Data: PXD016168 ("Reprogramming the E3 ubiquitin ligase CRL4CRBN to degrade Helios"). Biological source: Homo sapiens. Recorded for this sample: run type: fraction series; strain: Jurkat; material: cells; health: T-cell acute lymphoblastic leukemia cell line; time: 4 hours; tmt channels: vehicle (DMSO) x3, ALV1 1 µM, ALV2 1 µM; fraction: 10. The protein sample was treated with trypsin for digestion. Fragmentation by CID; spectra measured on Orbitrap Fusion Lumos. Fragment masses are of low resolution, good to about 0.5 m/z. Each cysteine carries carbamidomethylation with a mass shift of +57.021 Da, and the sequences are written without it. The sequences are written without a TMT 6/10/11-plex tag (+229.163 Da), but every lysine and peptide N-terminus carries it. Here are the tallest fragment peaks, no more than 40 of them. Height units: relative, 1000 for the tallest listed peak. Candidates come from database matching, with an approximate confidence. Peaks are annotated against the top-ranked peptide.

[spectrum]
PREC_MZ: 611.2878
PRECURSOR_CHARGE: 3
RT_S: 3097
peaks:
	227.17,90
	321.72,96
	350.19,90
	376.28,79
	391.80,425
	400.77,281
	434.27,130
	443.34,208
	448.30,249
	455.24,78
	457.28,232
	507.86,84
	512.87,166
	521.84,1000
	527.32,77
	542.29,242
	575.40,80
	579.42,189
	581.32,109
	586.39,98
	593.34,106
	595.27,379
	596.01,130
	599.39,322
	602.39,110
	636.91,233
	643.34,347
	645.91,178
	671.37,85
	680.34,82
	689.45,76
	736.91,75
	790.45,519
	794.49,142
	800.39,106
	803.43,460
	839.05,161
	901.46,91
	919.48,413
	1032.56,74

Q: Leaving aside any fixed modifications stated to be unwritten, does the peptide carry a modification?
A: Nope.

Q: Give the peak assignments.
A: 227.17 y2, 321.72 b3^2, 350.19 b4^2, 400.77 b5^2, 455.24 y4, 457.28 b6^2, 507.86 y9-H2O^2, 512.87 b7-H2O^2, 521.84 b7^2, 527.32 b2, 542.29 y5, 586.39 b8-H2O^2, 595.27 b8^2, 596.01 y11^2, 636.91 b9-H2O^2, 643.34 y6, 645.91 b9^2, 671.37 a4, 680.34 b10-H2O^2, 689.45 b10^2, 736.91 b11-H2O^2, 790.45 y7, 794.49 b12-H2O^2, 800.39 b5, 803.43 b12^2, 839.05 b13^2, 901.46 y8-H2O, 919.48 y8, 1032.56 y9

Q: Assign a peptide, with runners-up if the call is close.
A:
1. CHDGTIEFTSIDAH [99%]

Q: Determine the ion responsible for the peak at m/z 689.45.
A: The identity of the m/z 689.45 peak is b10^2: the first 10 residues (CHDGTIEFTS), charge 2+.

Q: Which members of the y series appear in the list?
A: y2, y4, y5, y6, y7, y8, y9 and y11.

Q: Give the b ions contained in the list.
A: b2, b3, b4, b5, b6, b7, b8, b9, b10, b12 and b13.